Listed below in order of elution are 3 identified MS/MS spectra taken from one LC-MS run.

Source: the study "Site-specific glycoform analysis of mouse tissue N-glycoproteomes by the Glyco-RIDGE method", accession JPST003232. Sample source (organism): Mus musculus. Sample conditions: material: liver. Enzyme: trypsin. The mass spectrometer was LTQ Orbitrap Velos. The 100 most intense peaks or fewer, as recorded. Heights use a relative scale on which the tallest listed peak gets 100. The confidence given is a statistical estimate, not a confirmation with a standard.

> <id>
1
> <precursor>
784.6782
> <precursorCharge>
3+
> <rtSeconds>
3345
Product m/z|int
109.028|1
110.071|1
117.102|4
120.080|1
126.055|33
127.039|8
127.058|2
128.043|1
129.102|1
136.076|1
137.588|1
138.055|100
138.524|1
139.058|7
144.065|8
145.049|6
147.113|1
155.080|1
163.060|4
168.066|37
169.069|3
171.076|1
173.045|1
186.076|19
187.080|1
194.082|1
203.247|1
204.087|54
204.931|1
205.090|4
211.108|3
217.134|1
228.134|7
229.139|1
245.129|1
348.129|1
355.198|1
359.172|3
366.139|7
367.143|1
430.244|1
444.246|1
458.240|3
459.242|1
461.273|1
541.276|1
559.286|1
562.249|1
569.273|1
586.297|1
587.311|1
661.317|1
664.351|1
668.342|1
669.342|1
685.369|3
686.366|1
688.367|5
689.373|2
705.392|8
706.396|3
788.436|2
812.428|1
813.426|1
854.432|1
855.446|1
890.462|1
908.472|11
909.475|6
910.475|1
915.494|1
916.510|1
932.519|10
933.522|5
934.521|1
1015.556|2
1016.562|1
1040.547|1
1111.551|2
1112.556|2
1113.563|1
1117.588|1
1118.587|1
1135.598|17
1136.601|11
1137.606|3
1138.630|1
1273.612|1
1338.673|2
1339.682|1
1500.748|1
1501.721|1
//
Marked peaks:
y4	461.273
y6 +PF	705.392
b2 +VQ	228.134
b6	685.369
y1-H2O	129.102
y6-NH3	688.367
b2-NH3	211.108
b6-NH3	668.342
HexNAc fragment oxonium	138.055
HexNAc fragment oxonium	144.065
HexNAc-2H2O oxonium	168.066
HexNAc-H2O oxonium	186.076
HexNAc oxonium	204.087
HexHexNAc oxonium	366.139
Y0	932.519
Y1	1135.598
Y2	1338.673
int. PF-CO	217.134
int. PF	245.129
int. PFN	359.172
int. PFNV	458.240
int. PFNVT	559.286
HexNAc fragment oxonium isotope	139.058
HexNAc-2H2O oxonium isotope	169.069
HexNAc-H2O oxonium isotope	187.080
HexNAc oxonium isotope	205.090
b2 isotope	229.139
HexHexNAc oxonium isotope	367.143
int. PFNV isotope	459.242
b6-NH3 isotope	669.342
y6-NH3 isotope	689.373
y6 isotope	706.396
Y0 isotope	933.522
Y0 2nd isotope	934.521
Y1 isotope	1136.601
Y1 2nd isotope	1137.606
Y2 isotope	1339.682
Likeliest peptide: VQPFN[+1419.5022]VTK, probability 0.90
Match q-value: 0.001

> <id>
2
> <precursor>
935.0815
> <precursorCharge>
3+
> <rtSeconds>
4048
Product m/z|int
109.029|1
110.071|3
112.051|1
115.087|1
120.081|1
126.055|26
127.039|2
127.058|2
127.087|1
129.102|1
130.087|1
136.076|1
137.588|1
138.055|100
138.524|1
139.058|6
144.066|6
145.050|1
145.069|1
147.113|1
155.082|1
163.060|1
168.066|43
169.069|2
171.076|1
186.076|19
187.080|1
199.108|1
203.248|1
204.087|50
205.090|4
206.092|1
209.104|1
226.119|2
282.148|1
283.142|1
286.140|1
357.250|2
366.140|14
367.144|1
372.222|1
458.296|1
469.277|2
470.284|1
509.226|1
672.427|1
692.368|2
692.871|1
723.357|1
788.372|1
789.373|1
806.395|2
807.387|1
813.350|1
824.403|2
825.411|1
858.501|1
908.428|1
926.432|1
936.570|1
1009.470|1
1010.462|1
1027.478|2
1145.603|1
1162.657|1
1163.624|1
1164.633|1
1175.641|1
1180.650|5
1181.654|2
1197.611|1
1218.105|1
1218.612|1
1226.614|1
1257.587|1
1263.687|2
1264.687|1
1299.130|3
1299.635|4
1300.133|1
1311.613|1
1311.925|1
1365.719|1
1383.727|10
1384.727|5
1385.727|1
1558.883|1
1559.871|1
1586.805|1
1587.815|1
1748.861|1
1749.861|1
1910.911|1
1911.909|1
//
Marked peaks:
y1 +K	147.113
y3 +PL	357.250
b7	824.403
y1-H2O	129.102
b7-H2O	806.395
b7-NH3	807.387
HexNAc fragment oxonium	138.055
HexNAc fragment oxonium	144.066
HexNAc-2H2O oxonium	168.066
HexNAc-H2O oxonium	186.076
HexNAc oxonium	204.087
HexHexNAc oxonium	366.140
Y1(2+)	692.368
Y0	1180.650
Y1	1383.727
Y2	1586.805
int. TP	199.108
imm(H)	110.071
HexNAc fragment oxonium isotope	139.058
HexNAc fragment oxonium isotope	145.069
HexNAc-2H2O oxonium isotope	169.069
HexNAc-H2O oxonium isotope	187.080
HexNAc oxonium isotope	205.090
HexNAc oxonium 2nd isotope	206.092
HexHexNAc oxonium isotope	367.144
Y1(2+) isotope	692.871
b7 isotope	825.411
Y0 isotope	1181.654
Y1 isotope	1384.727
Y1 2nd isotope	1385.727
Y2 isotope	1587.815
Likeliest peptide: HAN[+1622.5816]WTLTPLK, probability 0.90
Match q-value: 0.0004

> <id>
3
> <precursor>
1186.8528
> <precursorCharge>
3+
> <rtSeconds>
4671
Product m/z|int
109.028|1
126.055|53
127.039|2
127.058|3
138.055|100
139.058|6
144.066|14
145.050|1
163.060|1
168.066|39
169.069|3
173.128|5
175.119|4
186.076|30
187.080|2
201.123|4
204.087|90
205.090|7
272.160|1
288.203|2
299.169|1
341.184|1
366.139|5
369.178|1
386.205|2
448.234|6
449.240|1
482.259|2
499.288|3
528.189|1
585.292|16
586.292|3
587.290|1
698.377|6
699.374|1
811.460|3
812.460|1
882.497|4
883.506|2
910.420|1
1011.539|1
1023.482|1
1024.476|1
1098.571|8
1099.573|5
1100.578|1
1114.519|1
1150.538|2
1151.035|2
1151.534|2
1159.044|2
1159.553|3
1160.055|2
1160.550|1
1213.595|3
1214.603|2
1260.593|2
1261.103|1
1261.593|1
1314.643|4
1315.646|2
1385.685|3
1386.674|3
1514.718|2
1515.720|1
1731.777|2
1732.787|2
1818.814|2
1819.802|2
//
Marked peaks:
y1 +R	175.119
y2 +L	288.203
y3 +C[+57.0215]	448.234
y4 +H	585.292
y5 +I	698.377
y6 +L	811.460
y7 +A	882.497
y8 +E	1011.539
y9 +S	1098.571
y10 +D	1213.595
y11 +T	1314.643
y12 +A	1385.685
y13 +E	1514.718
y15 +GC[+57.0215]	1731.777
y16 +S	1818.814
b2 +TV	201.123
b3 +A	272.160
b4 +N	386.205
b5 +L	499.288
b4-NH3	369.178
b5-NH3	482.259
a2	173.128
HexNAc fragment oxonium	138.055
HexNAc fragment oxonium	144.066
HexNAc-2H2O oxonium	168.066
HexNAc-H2O oxonium	186.076
HexNAc oxonium	204.087
HexHexNAc oxonium	366.139
Y0(2+)	1159.044
Y1(2+)	1260.593
int. ANL	299.169
HexNAc fragment oxonium isotope	139.058
HexNAc-2H2O oxonium isotope	169.069
HexNAc-H2O oxonium isotope	187.080
HexNAc oxonium isotope	205.090
y3 isotope	449.240
y4 isotope	586.292
y6 isotope	812.460
y7 isotope	883.506
y9 isotope	1099.573
y9 2nd isotope	1100.578
Y0(2+) isotope	1159.553
Y0(2+) 2nd isotope	1160.055
Y0(2+) 3rd isotope	1160.550
y10 isotope	1214.603
Y1(2+) isotope	1261.103
y11 isotope	1315.646
y13 isotope	1515.720
y15 isotope	1732.787
y16 isotope	1819.802
Likeliest peptide: TVANLSGC[+57.0215]EATDSEALIHC[+57.0215]LR carrying about 1241 Da of N-glycan of unsettled composition, probability 0.90